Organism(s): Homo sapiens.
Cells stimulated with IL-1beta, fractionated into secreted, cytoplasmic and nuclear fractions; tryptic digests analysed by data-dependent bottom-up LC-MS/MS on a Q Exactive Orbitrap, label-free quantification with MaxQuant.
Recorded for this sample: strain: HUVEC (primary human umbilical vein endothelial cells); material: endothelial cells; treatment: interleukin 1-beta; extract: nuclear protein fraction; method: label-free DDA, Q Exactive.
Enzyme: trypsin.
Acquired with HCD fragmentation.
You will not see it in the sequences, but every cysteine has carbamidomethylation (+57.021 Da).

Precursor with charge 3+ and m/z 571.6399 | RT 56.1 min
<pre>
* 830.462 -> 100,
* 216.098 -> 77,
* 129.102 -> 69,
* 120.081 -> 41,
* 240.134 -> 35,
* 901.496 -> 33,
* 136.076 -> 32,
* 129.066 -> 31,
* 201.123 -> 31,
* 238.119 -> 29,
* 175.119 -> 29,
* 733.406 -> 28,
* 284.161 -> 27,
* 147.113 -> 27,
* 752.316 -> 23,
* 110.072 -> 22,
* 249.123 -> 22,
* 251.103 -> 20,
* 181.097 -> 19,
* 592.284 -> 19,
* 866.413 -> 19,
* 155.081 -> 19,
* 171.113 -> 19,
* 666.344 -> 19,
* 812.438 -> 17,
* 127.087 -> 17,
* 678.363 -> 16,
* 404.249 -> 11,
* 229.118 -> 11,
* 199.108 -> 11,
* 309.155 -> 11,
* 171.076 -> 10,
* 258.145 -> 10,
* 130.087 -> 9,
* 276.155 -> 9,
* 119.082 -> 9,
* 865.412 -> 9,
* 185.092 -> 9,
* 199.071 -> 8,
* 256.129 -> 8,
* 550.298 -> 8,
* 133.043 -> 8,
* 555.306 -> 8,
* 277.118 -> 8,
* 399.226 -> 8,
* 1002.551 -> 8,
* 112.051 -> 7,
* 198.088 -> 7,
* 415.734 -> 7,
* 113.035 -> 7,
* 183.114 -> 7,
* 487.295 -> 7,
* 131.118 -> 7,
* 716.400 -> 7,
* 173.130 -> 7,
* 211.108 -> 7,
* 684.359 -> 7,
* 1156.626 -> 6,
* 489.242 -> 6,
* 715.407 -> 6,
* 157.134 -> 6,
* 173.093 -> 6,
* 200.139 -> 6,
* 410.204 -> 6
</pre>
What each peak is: 147.11: y(1) +K; 276.16: y(2) +E; 404.25: y(3) +K; 733.41: y(6) +SLE; 830.46: y(7) +P; 415.73: y(7)^2; 901.50: y(8) +A; 1002.55: y(9) +T; 550.30: y(10)^2 +P; 1156.63: y(11) +G; 216.10: b(2) +TN; 129.10: y(1)-H2O; 130.09: y(1)-NH3; 258.15: y(2)-H2O; 715.41: y(6)-H2O; 812.44: y(7)-H2O; 684.36: y(13)-NH3^2; 198.09: b(2)-H2O; 199.07: b(2)-NH3; 866.41: b(9)-NH3; 238.12: internal GPT-H2O; 256.13: internal GPT; 399.23: internal LDLG
Likeliest peptide: TNLDLGPTAPSLEKEK, secure
Chemical formula: C74H125N19O27 | Monoisotopic mass: 1711.8992 Da | Intensity explained: 45% | From protein: Histone-lysine N-methyltransferase 2A (KMT2A, Q03164) | Protein positions: 972-987 | Measured neutral mass: 1711.898 Da | Stretches of unproven order: T1-N2, L3-L5, S11-E13